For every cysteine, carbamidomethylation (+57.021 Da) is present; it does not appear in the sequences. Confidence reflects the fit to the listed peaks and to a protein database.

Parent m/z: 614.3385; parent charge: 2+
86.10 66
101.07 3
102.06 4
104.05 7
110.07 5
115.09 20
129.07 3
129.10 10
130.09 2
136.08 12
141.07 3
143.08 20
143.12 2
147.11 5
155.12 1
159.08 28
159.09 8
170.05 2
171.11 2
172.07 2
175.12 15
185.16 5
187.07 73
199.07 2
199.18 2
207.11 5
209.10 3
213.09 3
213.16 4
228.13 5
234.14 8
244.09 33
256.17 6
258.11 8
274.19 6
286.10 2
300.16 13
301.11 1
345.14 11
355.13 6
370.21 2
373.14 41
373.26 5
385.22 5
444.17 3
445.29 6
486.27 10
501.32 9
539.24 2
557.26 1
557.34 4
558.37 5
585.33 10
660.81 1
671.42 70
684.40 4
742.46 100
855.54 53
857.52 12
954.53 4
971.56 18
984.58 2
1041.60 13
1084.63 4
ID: DAGEIAGLQVVR [99%]
Modified residues: none
Elemental formula: C52H90N16O18
Monoisotopic mass: 1226.6619 Da
Precursor mass error: +0.4 ppm
Backbone bonds with an ion: 9 of 11
Taxon: Nitrososphaera viennensis
Observed mass: 1226.662 Da
Residues the ladder does not order: D1-A2, G7-L8
Explained peaks:
86.10,imm L/I
101.07,imm Q
102.06,imm E
129.07,int AG
143.12,int GL-CO
159.08,a2
171.11,int GL
175.12,y1
187.07,b2
228.13,int QV
244.09,b3
258.11,int AGE
274.19,y2
300.16,int GEI
345.14,a4
355.13,b4-H2O
370.21,int AGLQ
373.14,b4
373.26,y3
501.32,y4
539.24,b6-H2O
557.26,b6
671.42,y6
742.46,y7
855.54,y8
984.58,y9
1041.60,y10

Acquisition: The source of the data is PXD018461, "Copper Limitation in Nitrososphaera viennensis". The sample is from Nitrososphaera viennensis EN76. Recorded for this sample: strain: EN76; material: cells; treatment: copper limitation (TETA chelator); time: 13 days; extract: TRIzol protein extract. Protease for the digest: trypsin. Data were collected on Q Exactive Plus. Multiply charged fragments may be listed at their singly charged m/z, since the data were charge-deconvoluted.